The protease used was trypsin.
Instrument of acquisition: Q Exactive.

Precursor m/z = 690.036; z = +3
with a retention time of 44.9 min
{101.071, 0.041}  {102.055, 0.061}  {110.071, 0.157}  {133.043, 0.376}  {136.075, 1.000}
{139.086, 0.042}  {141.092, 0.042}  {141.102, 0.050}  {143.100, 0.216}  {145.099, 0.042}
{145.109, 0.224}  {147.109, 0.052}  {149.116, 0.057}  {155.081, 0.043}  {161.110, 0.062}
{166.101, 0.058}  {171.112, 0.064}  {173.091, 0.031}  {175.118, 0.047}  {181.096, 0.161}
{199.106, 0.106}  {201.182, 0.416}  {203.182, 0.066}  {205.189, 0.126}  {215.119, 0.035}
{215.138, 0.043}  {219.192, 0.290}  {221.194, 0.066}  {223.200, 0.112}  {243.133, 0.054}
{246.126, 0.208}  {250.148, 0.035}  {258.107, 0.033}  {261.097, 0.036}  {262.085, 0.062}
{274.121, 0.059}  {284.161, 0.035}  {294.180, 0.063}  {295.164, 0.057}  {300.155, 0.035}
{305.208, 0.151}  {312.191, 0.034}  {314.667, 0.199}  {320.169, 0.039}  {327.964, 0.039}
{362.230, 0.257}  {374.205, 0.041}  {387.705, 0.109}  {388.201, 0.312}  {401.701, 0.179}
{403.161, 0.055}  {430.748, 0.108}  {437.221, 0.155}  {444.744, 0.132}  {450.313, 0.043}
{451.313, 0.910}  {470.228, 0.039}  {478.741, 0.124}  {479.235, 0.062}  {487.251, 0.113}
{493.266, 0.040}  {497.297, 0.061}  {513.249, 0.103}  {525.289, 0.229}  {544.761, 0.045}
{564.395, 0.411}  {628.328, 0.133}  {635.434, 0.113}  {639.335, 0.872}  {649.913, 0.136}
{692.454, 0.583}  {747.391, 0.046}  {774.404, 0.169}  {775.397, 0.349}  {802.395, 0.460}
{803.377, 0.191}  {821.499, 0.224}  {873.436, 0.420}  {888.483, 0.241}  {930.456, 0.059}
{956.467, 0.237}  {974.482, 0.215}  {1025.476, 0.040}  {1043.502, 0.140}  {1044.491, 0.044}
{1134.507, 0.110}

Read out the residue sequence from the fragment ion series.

The 3+ precursor ion, m/z 690.036, has neutral mass 2067.086 Da.

y-ion ladder, read starting at the C-terminus, from H2O plus a proton (19.018):
y1 451.313: +432.295 = K(+304.21)
y2 564.395: +113.082 = L/I
y3 635.434: +71.039 = A
y4 692.454: +57.020 = G
y5 821.499: +129.045 = E
Beyond the last y ion, up to the whole peptide (MH+): 1246.59 = an open gap

b series, read from the N-terminus, starting from a proton (1.007):
b1 362.230: +361.223 = G with the terminal +304.21
b2 525.289: +163.059 = Y
b3 639.335: +114.046 = N
b4 802.395: +163.060 = Y
b5 873.436: +71.041 = A
b6 974.482: +101.046 = T
b7 1134.507: +160.025 = C(+57.02)

From b 1134.507, y 821.499 and the neutral mass: 113.09 = L/I

The peptide [iTRAQ8plex]-GYNYATC[Carbamidomethyl]LEGALK[iTRAQ8plex] is the match, with a theoretical mass of 2067.092 Da. These steps cannot tell L from I.

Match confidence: 99%
Fragment matches:
136.075 → Imm-Y
451.313 → y_1
639.335 → b_3
692.454 → y_4
802.395 → b_4
873.436 → b_5
564.395 → y_2
133.043 → Imm-C(cam)
362.230 → b_1
956.467 → b_6-H2O
525.289 → b_2
821.499 → y_5
974.482 → b_6
246.126 → internal C[Carbamidomethyl]L-CO
774.404 → a_4
305.208 → tag ion
635.434 → y_3
1134.507 → b_7
262.085 → internal TC[Carbamidomethyl]
102.055 → Imm-E
497.297 → a_2
274.121 → internal C[Carbamidomethyl]L
403.161 → internal C[Carbamidomethyl]LE
243.133 → internal LE
215.138 → internal LE-CO
155.081 → internal AT-H2O
258.107 → internal EGA
173.091 → internal AT